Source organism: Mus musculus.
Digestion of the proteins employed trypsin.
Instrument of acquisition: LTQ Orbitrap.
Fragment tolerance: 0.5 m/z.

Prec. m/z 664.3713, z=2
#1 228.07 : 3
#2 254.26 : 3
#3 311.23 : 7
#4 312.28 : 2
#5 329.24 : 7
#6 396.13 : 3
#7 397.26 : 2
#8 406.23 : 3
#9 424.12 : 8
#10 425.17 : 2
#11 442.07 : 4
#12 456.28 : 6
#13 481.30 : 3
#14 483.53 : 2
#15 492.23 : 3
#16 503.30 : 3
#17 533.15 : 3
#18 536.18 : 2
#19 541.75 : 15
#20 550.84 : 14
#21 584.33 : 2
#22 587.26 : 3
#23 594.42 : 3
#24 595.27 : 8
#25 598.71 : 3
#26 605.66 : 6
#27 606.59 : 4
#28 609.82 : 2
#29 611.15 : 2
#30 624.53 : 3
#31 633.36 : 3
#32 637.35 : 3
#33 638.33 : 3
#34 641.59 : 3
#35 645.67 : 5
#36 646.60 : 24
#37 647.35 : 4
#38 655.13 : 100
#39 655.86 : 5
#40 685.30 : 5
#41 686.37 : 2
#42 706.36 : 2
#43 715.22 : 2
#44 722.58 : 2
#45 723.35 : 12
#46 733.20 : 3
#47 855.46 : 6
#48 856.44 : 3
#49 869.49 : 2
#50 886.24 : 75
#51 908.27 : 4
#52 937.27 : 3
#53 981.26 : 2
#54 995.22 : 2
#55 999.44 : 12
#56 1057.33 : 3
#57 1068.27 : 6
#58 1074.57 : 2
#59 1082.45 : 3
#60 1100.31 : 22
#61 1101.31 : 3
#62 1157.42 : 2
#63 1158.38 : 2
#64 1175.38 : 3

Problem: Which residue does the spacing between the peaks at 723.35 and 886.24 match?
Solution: Subtraction gives 162.89, which matches the residue mass of tyrosine (Y) (163.06).

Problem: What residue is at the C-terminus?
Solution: That is lysine (K).

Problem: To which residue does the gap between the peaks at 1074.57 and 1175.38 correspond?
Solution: For a gap of 100.81, the match is threonine (T), with residue mass 101.05.

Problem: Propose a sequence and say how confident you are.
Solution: LNTIYQNNLTK(+6), probability 0.99

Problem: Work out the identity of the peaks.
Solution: 655.13 (p-H2O++), 886.24 (y7+), 1100.31 (y9+), 541.75 (y9-H2O++), 550.84 (y9++), 723.35 (y6+), 999.44 (y8+), 424.12 (b4-H2O+), 595.27 (y5+), 311.23 (b3-H2O+), 329.24 (b3+), 442.07 (b4+), 1082.45 (y9-H2O+), 228.07 (b2+), 733.20 (b6+), 254.26 (y2+), 1101.31 (y9+ isotope), 1175.38 (b10+), 481.30 (y4+), 587.26 (b5-H2O+), 715.22 (b6-H2O+), 1157.42 (b10-H2O+), 1074.57 (b9+)

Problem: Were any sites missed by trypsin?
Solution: None were missed.

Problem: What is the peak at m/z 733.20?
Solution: m/z 733.20 is due to b6+, that is, the first 6 residues (LNTIYQ), charge 1+.